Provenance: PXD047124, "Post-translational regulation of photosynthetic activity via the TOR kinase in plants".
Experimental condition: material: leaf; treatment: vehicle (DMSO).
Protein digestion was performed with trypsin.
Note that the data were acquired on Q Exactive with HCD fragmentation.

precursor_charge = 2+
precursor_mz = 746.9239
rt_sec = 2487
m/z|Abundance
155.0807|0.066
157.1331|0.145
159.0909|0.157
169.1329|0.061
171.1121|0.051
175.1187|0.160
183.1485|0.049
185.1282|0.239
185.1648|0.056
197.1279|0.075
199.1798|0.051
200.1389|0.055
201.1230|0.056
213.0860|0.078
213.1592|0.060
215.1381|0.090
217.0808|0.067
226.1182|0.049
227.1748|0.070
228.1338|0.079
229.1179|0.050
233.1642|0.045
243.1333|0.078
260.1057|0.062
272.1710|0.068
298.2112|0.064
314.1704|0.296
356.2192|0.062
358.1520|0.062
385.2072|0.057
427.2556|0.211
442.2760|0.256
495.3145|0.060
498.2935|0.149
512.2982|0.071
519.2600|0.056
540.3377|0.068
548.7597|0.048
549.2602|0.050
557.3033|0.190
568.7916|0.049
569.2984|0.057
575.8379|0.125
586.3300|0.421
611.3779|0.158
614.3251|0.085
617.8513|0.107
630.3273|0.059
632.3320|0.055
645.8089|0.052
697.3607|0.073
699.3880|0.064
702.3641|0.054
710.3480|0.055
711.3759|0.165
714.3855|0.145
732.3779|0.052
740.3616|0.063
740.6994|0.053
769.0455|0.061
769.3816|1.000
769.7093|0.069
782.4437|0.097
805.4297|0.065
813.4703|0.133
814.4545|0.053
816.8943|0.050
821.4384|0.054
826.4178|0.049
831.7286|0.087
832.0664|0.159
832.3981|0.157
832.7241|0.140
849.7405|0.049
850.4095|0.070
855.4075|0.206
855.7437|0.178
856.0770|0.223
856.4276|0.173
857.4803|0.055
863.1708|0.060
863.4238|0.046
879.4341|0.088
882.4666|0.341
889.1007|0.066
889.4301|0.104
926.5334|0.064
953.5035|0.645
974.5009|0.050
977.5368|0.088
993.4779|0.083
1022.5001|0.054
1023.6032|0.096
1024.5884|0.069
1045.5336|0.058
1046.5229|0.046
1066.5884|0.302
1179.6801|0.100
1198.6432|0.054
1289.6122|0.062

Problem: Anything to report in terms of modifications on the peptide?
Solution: Modifications to report: none.

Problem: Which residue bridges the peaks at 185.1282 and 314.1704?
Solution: Between the peaks lies a gap of 129.0422, matching glutamate (E), for which the residue mass is 129.0426.

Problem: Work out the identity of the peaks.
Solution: {"769.3816": "y(7)", "953.5035": "y(9)", "882.4666": "y(8)", "1066.5884": "y(10)", "314.1704": "b(3)", "442.2760": "y(4)", "185.1282": "b(2)", "427.2556": "b(4)", "557.3033": "y(5)", "175.1187": "y(1)", "611.3779": "b(6)", "157.1331": "a(2)", "1179.6801": "y(11)", "272.1710": "y(2)", "540.3377": "b(5)", "298.2112": "int. LLA", "356.2192": "int. LEL"}

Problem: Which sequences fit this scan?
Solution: {"ALELLALPDDGIPR": "99%"}

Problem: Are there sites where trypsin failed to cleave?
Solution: The peptide contains none.